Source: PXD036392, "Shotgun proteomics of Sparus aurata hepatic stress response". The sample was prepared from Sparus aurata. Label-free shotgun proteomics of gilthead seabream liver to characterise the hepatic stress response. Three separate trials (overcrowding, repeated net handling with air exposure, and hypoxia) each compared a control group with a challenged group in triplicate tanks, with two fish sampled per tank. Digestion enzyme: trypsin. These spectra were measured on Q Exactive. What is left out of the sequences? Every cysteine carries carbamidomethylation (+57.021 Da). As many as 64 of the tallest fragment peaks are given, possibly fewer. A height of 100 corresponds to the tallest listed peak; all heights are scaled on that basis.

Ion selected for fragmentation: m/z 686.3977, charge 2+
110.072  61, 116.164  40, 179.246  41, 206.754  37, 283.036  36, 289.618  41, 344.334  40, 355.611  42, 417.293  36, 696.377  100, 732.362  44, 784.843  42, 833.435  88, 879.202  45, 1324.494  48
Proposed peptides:
#1 GGVVLIHGEVVHR (confidence 60%)
#2 another sequence or form (confidence 40%)
Measured neutral mass: 1370.781 Da
Labelled peaks:
110.072  61 = H immonium, 116.164  40 = none, 179.246  41 = none, 206.754  37 = none, 283.036  36 = none, 289.618  41 = none, 344.334  40 = none, 355.611  42 = none, 417.293  36 = none, 696.377  100 = y6, 732.362  44 = none, 784.843  42 = none, 833.435  88 = y7, 879.202  45 = none, 1324.494  48 = none